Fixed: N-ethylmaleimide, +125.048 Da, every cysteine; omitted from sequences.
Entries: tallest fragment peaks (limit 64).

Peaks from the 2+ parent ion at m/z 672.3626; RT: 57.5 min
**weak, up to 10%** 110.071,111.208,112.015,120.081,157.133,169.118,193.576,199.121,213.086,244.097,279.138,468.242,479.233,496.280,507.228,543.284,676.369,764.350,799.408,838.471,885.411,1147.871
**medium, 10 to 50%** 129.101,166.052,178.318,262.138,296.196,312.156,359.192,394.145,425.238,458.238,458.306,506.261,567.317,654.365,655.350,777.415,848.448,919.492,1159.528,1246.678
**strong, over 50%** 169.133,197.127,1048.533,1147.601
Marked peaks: 1147.601 is y11; 169.133 is a2; 197.127 is b2; 1048.533 is y10; 359.192 is y3; 919.492 is y9; 506.261 is y4; 848.448 is y8; 296.196 is b3; 777.415 is y7; 425.238 is b4; 1246.678 is y12; 129.101 is y1-H2O; 262.138 is y2; 567.317 is b6; 496.280 is b5; 838.471 is b9; 676.369 is y6; 213.086 is internal-PD; 120.081 is imm. F
First choice: PVVEAATAVFPDK
Posterior probability: 99%
Other contenders: none found
PTMs: none
Molecular formula: C62H98N14O19
Error: -1.9 ppm
Bond coverage: 10 of 12
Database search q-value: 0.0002
Precursor neutral mass: 1342.711 Da
Residues the ladder does not order: A8-V9, D12-K13

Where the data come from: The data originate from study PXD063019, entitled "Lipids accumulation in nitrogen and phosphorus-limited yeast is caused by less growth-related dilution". The study covers Yarrowia lipolytica and Rhodotorula toruloides. Sample conditions: strain: IFO0880; material: cells; method: label-free data-dependent acquisition, Orbitrap Fusion Lumos. Enzyme: trypsin. Fragmentation used: HCD.